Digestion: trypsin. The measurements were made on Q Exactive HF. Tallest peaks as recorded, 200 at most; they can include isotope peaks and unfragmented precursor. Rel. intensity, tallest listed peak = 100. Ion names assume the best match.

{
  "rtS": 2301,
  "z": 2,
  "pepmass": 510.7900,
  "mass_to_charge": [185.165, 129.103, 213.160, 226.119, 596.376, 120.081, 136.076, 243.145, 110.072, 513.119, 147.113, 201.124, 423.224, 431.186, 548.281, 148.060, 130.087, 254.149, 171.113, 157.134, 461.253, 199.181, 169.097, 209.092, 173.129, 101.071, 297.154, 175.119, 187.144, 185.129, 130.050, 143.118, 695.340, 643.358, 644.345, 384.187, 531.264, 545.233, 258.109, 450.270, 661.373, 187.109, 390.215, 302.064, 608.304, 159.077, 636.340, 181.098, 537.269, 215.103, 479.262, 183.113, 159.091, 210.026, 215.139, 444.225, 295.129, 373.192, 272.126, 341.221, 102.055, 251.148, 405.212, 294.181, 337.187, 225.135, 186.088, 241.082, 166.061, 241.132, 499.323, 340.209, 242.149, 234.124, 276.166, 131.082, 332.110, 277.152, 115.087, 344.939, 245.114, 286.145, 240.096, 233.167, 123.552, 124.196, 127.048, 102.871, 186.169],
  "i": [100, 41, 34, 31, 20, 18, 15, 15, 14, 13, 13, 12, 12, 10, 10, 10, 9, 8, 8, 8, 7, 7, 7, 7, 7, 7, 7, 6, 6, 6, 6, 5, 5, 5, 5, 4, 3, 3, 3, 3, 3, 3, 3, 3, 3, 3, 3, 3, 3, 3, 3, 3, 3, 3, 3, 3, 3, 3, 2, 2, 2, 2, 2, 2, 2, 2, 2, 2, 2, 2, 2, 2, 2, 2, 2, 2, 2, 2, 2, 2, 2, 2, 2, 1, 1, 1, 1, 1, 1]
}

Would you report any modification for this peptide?
No, none to report.

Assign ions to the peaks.
102.055 = Imm-E | 120.081 = Imm-F | 130.050 = y1-H2O | 148.060 = y1 | 185.165 = a2 | 186.169 = a2 isotope | 213.160 = b2 | 295.129 = y2 | 390.215 = internal-NKF | 405.212 = y3-H2O | 423.224 = y3 | 461.253 = internal-ANKF | 537.269 = y4 | 608.304 = y5 | 695.340 = y6

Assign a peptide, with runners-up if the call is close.
LVLSANKFE (confidence 0.99)

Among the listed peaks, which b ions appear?
b2.